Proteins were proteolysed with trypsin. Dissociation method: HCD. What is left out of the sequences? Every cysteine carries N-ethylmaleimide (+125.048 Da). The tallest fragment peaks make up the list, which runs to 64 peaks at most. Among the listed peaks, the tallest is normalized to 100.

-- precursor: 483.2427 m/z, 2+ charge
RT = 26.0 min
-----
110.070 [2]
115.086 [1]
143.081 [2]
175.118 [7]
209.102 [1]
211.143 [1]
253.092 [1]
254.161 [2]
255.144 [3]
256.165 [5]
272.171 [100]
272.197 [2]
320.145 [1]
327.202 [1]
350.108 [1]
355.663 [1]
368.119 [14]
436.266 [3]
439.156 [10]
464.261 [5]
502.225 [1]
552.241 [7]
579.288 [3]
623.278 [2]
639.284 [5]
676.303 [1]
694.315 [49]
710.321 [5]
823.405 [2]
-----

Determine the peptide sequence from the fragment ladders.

A precursor at m/z 483.2427 with charge 2+ means a neutral mass of 964.471 Da.

The y ions, taken from the C-terminus, build up from water plus a proton (19.018):
y1 175.118: +156.100 = R
y2 272.171: +97.053 = P
y4 502.225: +230.054 = possibly D + D
y5 639.284: +137.059 = H
y6 710.321: +71.037 = A
y7 823.405: +113.084 = L/I
From: last y ion; to: whole peptide (MH+); difference: 142.07 = possibly A + A

b ladder (N-terminus first), start = proton (1.007):
b2 143.081: +142.074 = possibly A + A
b3 256.165: +113.084 = L/I
b4 327.202: +71.037 = A
b5 464.261: +137.059 = H
b6 579.288: +115.027 = D
b7 694.315: +115.027 = D
From the final b ion to the full peptide (MH+, water subtracted): 253.15 = a gap that fits P + R (order open)

Result: [142.074 Da]LAHDDPR, incomplete where a mass is shown. L stands for leucine or isoleucine, which have the same mass.

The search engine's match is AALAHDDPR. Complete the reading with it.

Gap 142.074 -> AA (142.074)
Its calculated mass is 964.473 Da, and the precursor gives 964.471.

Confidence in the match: confident, 99%
Peak assignments: {"175.118": "y1", "272.171": "y2", "502.225": "y4", "639.284": "y5", "320.145": "y5²⁺", "710.321": "y6", "355.663": "y6²⁺", "823.405": "y7", "143.081": "b2", "256.165": "b3", "327.202": "b4", "464.261": "b5", "579.288": "b6", "694.315": "b7", "254.161": "y2-H2O", "255.144": "y2-NH3", "676.303": "b7-H2O", "115.086": "a2", "436.266": "a5", "209.102": "AH internal", "253.092": "HD internal", "368.119": "HDD internal", "439.156": "AHDD internal", "110.070": "immonium H"}